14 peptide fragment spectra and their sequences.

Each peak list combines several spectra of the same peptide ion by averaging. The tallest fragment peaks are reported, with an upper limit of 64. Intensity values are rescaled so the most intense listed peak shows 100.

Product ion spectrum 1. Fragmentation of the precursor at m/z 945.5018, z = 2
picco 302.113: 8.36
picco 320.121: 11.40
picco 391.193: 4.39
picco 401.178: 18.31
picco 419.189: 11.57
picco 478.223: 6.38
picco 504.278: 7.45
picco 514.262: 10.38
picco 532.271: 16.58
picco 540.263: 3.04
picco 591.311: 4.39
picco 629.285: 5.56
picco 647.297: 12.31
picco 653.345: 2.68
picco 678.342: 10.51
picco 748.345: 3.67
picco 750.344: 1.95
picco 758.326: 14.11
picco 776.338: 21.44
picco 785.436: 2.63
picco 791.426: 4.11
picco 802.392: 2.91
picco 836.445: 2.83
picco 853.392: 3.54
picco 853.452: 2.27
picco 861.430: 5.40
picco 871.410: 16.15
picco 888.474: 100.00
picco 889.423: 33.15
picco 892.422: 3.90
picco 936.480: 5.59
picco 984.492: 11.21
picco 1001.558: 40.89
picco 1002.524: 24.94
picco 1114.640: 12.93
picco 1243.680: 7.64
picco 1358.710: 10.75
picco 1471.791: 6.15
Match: SMTVLDELLPISIEMAK
Confidence: confident
Assigned peaks: [(302.113, "b3-H2O"), (320.121, "b3"), (391.193, "a4"), (401.178, "b4-H2O"), (419.189, "b4"), (478.223, "y4"), (504.278, "a5"), (514.262, "b5-H2O"), (532.271, "b5"), (591.311, "y5"), (629.285, "b6-H2O"), (647.297, "b6"), (678.342, "y6"), (748.345, "a7"), (758.326, "b7-H2O"), (776.338, "b7"), (791.426, "y7"), (836.445, "y15++"), (861.430, "a8"), (871.410, "b8-H2O"), (888.474, "y8"), (889.423, "b8"), (936.480, "p-H2O++"), (984.492, "b9-H2O"), (1001.558, "y9"), (1114.640, "y10"), (1243.680, "y11"), (1358.710, "y12"), (1471.791, "y13")]

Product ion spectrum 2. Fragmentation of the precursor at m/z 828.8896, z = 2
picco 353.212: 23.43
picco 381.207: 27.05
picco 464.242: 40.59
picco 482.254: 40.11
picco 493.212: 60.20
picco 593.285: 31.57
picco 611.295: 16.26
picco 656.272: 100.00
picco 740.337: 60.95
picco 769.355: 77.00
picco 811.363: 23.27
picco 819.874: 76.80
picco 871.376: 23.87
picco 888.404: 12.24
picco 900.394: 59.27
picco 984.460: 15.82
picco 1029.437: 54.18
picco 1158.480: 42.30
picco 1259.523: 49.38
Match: QGIVTEEMLYC(+57.02)ASR
Confidence: confident
Assigned peaks: [(381.207, "b4-NH3"), (482.254, "b5-NH3"), (493.212, "y4"), (611.295, "b6-NH3"), (656.272, "y5"), (740.337, "b7-NH3"), (769.355, "y6"), (819.874, "p-H2O++"), (871.376, "b8-NH3"), (888.404, "b8"), (900.394, "y7"), (984.460, "b9-NH3"), (1029.437, "y8"), (1158.480, "y9"), (1259.523, "y10")]

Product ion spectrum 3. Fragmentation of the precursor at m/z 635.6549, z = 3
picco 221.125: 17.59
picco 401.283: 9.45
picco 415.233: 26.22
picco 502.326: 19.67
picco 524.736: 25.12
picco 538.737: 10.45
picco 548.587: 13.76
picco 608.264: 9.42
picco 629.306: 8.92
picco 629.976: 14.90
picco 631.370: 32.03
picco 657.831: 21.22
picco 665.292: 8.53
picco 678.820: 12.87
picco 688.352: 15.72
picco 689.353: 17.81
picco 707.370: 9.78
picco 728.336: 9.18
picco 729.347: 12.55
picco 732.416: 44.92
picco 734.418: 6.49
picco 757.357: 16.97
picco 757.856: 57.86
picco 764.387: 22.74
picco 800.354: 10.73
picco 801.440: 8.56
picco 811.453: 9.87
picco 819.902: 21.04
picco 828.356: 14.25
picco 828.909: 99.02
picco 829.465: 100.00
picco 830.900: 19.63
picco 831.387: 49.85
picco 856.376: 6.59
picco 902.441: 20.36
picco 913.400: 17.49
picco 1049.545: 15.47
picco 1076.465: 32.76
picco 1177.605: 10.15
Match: TFENVHQGYPTETLLR
Confidence: confident
Assigned peaks: [(221.125, "a2"), (401.283, "y3"), (415.233, "y7++"), (502.326, "y4"), (538.737, "b9++"), (629.976, "p-NH3+++"), (631.370, "y5"), (657.831, "y11++"), (707.370, "y12++"), (728.336, "b6"), (732.416, "y6"), (764.387, "y13++"), (800.354, "b14-H2O++"), (811.453, "y7-H2O"), (819.902, "y14-H2O++"), (828.909, "y14++"), (829.465, "y7"), (856.376, "b7"), (902.441, "y15++"), (913.400, "b8"), (1049.545, "y9"), (1076.465, "b9"), (1177.605, "y10")]

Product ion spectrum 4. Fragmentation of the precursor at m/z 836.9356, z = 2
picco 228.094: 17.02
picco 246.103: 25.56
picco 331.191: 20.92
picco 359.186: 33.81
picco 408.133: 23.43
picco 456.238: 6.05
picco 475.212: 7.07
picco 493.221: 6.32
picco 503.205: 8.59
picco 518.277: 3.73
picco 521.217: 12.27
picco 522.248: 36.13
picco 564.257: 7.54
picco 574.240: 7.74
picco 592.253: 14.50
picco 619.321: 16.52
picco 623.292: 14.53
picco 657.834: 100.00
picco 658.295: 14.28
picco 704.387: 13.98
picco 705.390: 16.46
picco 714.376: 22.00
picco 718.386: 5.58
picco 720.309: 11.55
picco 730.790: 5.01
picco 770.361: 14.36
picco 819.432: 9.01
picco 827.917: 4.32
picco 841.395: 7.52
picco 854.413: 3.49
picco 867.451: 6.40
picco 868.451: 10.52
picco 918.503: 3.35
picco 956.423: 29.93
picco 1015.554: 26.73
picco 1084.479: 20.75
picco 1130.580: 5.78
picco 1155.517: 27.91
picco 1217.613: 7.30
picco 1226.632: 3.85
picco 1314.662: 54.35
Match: SSALPSDPVTVTIEEK
Confidence: confident
Assigned peaks: [(228.094, "b3-H2O"), (246.103, "b3"), (331.191, "a4"), (359.186, "b4"), (456.238, "b5"), (518.277, "y4"), (619.321, "y5"), (657.834, "y12++"), (658.295, "b7"), (714.376, "y13++"), (718.386, "y6"), (819.432, "y7"), (827.917, "p-H2O++"), (854.413, "b9"), (918.503, "y8"), (1015.554, "y9"), (1130.580, "y10"), (1217.613, "y11"), (1314.662, "y12")]

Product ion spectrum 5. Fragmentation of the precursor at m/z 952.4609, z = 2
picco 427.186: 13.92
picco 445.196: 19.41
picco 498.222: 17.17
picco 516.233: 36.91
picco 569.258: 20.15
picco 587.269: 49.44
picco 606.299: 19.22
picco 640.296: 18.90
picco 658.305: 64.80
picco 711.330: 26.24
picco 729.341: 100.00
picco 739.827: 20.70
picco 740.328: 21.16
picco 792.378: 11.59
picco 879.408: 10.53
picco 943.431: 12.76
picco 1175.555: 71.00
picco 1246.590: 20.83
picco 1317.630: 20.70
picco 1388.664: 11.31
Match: TSGGAAAAAAPQASWGSLDSK
Confidence: probable
Assigned peaks: [(427.186, "b6-H2O"), (445.196, "b6"), (498.222, "b7-H2O"), (516.233, "b7"), (569.258, "b8-H2O"), (587.269, "b8"), (606.299, "y6"), (640.296, "b9-H2O"), (658.305, "b9"), (711.330, "b10-H2O"), (729.341, "b10"), (792.378, "y7"), (879.408, "y8"), (943.431, "p-H2O++"), (1175.555, "y11"), (1246.590, "y12"), (1317.630, "y13"), (1388.664, "y14")]

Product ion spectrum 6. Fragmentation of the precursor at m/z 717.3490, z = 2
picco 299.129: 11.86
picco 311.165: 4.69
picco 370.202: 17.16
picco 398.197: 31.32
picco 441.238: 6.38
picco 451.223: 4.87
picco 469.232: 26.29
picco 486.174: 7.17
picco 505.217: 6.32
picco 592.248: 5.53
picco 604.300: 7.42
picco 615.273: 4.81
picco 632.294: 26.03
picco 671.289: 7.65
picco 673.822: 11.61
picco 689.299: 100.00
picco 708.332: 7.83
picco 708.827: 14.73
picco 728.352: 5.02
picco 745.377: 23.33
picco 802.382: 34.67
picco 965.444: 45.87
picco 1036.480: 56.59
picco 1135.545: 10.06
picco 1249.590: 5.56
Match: SPNVAYIPSGEN(+0.98)GK
Confidence: confident
Assigned peaks: [(299.129, "b3"), (311.165, "int. PNV"), (370.202, "a4"), (398.197, "b4"), (441.238, "a5"), (451.223, "b5-H2O"), (469.232, "b5"), (486.174, "int. PSGEN(+0.98)"), (505.217, "y5"), (592.248, "y6"), (604.300, "a6"), (615.273, "b6-NH3"), (632.294, "b6"), (671.289, "y7-H2O"), (673.822, "y13++"), (689.299, "y7"), (708.332, "p-H2O++"), (708.827, "p-NH3++"), (728.352, "b7-NH3"), (745.377, "b7"), (802.382, "y8"), (965.444, "y9"), (1036.480, "y10"), (1135.545, "y11"), (1249.590, "y12")]

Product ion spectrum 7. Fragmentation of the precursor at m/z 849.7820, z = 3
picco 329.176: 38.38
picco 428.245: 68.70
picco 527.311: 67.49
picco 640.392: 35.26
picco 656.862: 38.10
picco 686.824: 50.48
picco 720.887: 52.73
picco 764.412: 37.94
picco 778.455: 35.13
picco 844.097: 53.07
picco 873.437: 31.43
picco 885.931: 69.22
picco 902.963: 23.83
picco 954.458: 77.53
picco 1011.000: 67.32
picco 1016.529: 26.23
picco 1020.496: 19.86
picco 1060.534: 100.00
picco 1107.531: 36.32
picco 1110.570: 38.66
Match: SGALVVIHGDLIHQSFENLSPASR
Confidence: probable
Assigned peaks: [(329.176, "b4"), (428.245, "b5"), (527.311, "b6"), (640.392, "b7"), (656.862, "b13++"), (686.824, "y12++"), (720.887, "b14++"), (764.412, "b15++"), (844.097, "p-NH3+++"), (873.437, "y8"), (885.931, "y16++"), (954.458, "y17++"), (1011.000, "y18++"), (1020.496, "y9"), (1060.534, "y19++"), (1107.531, "y10")]

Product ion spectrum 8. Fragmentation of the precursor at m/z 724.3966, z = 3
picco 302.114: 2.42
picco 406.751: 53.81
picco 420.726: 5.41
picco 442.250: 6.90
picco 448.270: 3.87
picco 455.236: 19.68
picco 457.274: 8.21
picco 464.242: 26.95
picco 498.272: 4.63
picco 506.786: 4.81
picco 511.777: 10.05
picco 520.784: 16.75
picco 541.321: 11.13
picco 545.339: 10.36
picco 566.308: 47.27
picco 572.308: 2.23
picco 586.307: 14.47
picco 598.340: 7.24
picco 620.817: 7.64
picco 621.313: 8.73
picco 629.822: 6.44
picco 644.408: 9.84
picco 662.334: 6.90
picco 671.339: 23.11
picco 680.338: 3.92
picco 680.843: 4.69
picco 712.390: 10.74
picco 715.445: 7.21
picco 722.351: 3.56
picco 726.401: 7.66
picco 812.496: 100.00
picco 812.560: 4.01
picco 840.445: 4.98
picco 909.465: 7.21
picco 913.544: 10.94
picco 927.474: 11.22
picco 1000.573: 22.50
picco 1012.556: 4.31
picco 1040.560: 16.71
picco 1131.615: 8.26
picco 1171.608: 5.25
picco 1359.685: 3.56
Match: RVWVGQNSLMSTPAVSAVIR
Confidence: confident
Assigned peaks: [(406.751, "y8++"), (420.726, "b7++"), (442.250, "b3"), (448.270, "y9-H2O++"), (455.236, "b8-H2O++"), (457.274, "y9++"), (464.242, "b8++"), (511.777, "b9-H2O++"), (520.784, "b9++"), (541.321, "b4"), (545.339, "y5"), (566.308, "y11++"), (586.307, "b10++"), (598.340, "b5"), (620.817, "b11-H2O++"), (621.313, "b11-NH3++"), (629.822, "b11++"), (644.408, "y6"), (671.339, "b12-H2O++"), (680.338, "b12++"), (680.843, "b12++ isotope"), (715.445, "y7"), (726.401, "b6"), (812.496, "y8"), (840.445, "b7"), (909.465, "b8-H2O"), (913.544, "y9"), (927.474, "b8"), (1000.573, "y10"), (1012.556, "a9"), (1040.560, "b9"), (1131.615, "y11"), (1171.608, "b10"), (1359.685, "b12")]

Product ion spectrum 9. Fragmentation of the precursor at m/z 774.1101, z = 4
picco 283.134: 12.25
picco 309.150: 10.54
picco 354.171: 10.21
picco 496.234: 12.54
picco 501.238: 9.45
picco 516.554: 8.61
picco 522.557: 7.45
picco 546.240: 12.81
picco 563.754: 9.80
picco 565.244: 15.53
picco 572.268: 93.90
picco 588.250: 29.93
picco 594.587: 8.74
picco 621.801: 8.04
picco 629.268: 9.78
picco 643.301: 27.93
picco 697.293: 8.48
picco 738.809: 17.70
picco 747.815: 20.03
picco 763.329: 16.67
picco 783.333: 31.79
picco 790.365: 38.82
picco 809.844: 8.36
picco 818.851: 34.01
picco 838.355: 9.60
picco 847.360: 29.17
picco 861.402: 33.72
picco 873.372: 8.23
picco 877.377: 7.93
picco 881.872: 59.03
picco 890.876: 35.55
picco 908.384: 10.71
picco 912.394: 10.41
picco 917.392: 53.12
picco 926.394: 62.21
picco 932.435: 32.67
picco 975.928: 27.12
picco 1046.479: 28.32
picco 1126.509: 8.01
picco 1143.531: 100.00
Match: SPLDTN(+0.98)GHGTHTSSTAAGSAVPNAAFFDYAK
Confidence: confident
Assigned peaks: [(283.134, "int. PNA"), (354.171, "int. PNAA"), (496.234, "y4"), (501.238, "int. PNAAF"), (522.557, "b16+++"), (546.240, "b17+++"), (563.754, "y10-NH3++"), (565.244, "b18+++"), (572.268, "y10++"), (621.801, "y11++"), (629.268, "b6"), (643.301, "y5"), (697.293, "b14++"), (738.809, "b15-H2O++"), (747.815, "b15++"), (783.333, "b16++"), (790.365, "y6"), (809.844, "b17-H2O++"), (818.851, "b17++"), (838.355, "b18-H2O++"), (847.360, "b18++"), (861.402, "y7"), (881.872, "b19-H2O++"), (890.876, "b19++"), (917.392, "b20-H2O++"), (926.394, "b20++"), (932.435, "y8"), (975.928, "b21++"), (1046.479, "y9"), (1126.509, "y10-NH3"), (1143.531, "y10")]

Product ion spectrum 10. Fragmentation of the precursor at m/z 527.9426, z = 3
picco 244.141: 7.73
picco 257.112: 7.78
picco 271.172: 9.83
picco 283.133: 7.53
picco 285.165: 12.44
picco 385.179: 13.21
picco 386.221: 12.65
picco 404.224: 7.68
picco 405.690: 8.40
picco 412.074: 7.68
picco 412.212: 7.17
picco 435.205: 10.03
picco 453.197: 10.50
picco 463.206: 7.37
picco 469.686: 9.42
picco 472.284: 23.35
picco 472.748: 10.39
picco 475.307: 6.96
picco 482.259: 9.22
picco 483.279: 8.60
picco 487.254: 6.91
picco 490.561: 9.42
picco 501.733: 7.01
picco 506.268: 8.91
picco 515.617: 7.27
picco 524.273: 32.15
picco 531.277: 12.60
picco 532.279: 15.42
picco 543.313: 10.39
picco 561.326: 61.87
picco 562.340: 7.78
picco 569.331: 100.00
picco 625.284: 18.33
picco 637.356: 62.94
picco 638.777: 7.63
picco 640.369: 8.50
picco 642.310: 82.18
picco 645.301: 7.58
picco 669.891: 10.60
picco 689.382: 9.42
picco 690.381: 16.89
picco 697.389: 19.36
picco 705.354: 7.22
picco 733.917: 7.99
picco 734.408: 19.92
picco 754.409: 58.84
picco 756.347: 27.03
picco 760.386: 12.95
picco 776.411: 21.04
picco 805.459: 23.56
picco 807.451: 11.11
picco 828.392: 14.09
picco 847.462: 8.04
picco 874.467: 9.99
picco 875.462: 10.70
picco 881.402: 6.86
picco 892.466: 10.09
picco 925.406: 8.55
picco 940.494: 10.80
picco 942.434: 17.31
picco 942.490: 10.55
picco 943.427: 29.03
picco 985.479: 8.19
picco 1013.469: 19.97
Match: RVEEQWGGAPTVPR
Confidence: probable
Assigned peaks: [(283.133, "int. GGAP"), (285.165, "y5++"), (405.690, "b6-H2O++"), (463.206, "b8-NH3++"), (472.284, "y4"), (569.331, "y5"), (625.284, "b5-NH3"), (640.369, "y6"), (642.310, "b5"), (697.389, "y7"), (754.409, "y8"), (828.392, "b6"), (925.406, "b8-NH3"), (940.494, "y9"), (942.434, "b8"), (985.479, "a9"), (1013.469, "b9")]

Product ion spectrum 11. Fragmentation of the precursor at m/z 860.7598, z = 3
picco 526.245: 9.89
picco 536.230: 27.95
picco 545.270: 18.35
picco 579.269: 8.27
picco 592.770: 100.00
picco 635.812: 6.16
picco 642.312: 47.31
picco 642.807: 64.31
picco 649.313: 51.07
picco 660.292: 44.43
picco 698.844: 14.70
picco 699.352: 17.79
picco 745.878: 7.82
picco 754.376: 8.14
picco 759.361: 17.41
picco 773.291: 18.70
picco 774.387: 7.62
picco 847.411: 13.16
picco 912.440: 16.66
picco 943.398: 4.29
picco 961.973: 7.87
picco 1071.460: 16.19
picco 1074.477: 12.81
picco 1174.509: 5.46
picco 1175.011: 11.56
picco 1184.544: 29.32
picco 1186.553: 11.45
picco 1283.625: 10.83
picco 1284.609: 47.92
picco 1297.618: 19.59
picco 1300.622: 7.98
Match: RDEDEQLGQLLPLDAEVNGAAGGGR
Confidence: probable
Assigned peaks: [(526.245, "int. PLDAE"), (536.230, "b9++"), (545.270, "y7"), (592.770, "b10++"), (642.312, "y14++"), (642.807, "y14++ isotope"), (649.313, "b11++"), (698.844, "y15++"), (699.352, "y15++ isotope"), (754.376, "b13++"), (773.291, "b6"), (847.411, "b15++"), (943.398, "b8"), (1071.460, "b9"), (1184.544, "b10"), (1186.553, "y13"), (1283.625, "y14"), (1297.618, "b11")]

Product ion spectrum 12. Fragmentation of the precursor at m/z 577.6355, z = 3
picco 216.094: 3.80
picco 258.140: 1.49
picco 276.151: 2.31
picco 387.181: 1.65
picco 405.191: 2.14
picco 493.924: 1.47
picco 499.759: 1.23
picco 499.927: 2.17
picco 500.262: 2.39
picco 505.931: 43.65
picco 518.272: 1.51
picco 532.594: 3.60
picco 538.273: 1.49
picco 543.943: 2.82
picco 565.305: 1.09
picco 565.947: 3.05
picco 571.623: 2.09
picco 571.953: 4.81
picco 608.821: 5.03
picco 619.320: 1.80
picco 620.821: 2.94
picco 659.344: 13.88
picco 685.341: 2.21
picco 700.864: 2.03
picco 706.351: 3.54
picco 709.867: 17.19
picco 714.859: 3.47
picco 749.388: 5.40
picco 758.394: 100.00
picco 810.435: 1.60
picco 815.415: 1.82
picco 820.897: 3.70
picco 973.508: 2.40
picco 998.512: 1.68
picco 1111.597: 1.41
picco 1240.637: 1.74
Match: TNPTTSRPGISTIEEK
Confidence: confident
Assigned peaks: [(216.094, "b2"), (258.140, "y2-H2O"), (276.151, "y2"), (387.181, "y3-H2O"), (405.191, "y3"), (500.262, "y4-H2O"), (505.931, "y14+++"), (518.272, "y4"), (543.943, "y15+++"), (565.305, "y10++"), (571.623, "p-H2O+++"), (571.953, "p-NH3+++"), (608.821, "y11++"), (619.320, "y5"), (659.344, "y12++"), (700.864, "y13-H2O++"), (706.351, "y6"), (709.867, "y13++"), (749.388, "y14-H2O++"), (815.415, "y15++"), (973.508, "y9"), (1111.597, "y10-H2O")]

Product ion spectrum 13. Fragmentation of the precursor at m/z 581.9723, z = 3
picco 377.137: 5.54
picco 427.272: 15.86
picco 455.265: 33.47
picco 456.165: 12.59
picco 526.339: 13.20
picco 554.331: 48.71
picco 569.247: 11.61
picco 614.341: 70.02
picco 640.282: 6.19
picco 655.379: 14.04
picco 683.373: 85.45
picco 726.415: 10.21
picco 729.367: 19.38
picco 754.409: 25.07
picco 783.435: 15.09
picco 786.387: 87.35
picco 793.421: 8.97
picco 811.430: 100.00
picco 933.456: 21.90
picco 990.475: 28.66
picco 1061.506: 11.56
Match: RLNAVEAGFGDPDAIAK
Confidence: confident
Assigned peaks: [(377.137, "int. GFGD"), (427.272, "a4"), (455.265, "b4"), (526.339, "a5"), (554.331, "b5"), (614.341, "y6"), (655.379, "a6"), (683.373, "b6"), (726.415, "a7"), (729.367, "y7"), (754.409, "b7"), (783.435, "a8"), (786.387, "y8"), (793.421, "b8-H2O"), (811.430, "b8"), (933.456, "y9"), (990.475, "y10"), (1061.506, "y11")]

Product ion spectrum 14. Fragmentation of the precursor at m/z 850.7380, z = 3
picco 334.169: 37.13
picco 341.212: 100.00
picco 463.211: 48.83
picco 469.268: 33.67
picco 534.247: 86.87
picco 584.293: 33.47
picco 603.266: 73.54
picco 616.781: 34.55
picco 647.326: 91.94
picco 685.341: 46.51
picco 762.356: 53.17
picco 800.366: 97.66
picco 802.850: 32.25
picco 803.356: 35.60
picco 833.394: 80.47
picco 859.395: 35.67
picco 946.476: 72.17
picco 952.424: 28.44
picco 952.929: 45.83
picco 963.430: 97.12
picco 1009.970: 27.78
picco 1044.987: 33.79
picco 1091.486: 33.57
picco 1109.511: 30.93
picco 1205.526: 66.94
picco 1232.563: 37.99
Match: SFVEALDAIDNGINQYDTDQPPK
Confidence: confident
Assigned peaks: [(334.169, "b3"), (341.212, "y3"), (463.211, "b4"), (469.268, "y4"), (534.247, "b5"), (584.293, "y5"), (603.266, "y10++"), (647.326, "b6"), (685.341, "y6"), (762.356, "b7"), (800.366, "y7"), (802.850, "y14++"), (803.356, "y14++ isotope"), (833.394, "b8"), (859.395, "y15++"), (946.476, "b9"), (952.424, "y17++"), (952.929, "y17++ isotope"), (963.430, "y8"), (1091.486, "y9"), (1205.526, "y10"), (1232.563, "b12")]

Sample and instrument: Species of origin: Zea mays. MS/MS fragmentation: CID.